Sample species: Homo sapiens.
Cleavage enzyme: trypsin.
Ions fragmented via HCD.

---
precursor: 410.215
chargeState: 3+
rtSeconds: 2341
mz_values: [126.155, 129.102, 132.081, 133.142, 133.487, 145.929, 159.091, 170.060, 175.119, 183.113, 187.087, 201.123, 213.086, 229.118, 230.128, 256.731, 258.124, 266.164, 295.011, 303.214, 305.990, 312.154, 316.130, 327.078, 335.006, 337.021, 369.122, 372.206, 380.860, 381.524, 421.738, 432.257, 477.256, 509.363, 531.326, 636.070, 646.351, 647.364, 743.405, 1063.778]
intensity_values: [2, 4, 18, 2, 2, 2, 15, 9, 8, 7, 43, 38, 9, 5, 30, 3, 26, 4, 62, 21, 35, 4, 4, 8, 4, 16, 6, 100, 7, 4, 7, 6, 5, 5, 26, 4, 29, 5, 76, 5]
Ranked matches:
1. AWQ[+0.9840]VPDVEKR (confidence 99%)
Modifications: deamidation on Q3; Calculated monoisotopic mass: 1227.6248 Da; Explained intensity: 62%; Bond coverage: 8 of 9; Species: Homo sapiens; Residues whose order the peaks leave open: A1-W2
Assignments: 159.091 imm(W) | 175.119 y1 | 201.123 internal Q[+0.9840]V-CO | 213.086 internal PD | 229.118 internal Q[+0.9840]V | 230.128 a2 | 258.124 b2 | 266.164 y4^2 | 303.214 y2 | 312.154 internal VPD | 316.130 internal WQ[+0.9840] | 372.206 y6^2 | 421.738 y7^2 | 432.257 y3 | 477.256 y8-H2O^2 | 531.326 y4 | 646.351 y5 | 743.405 y6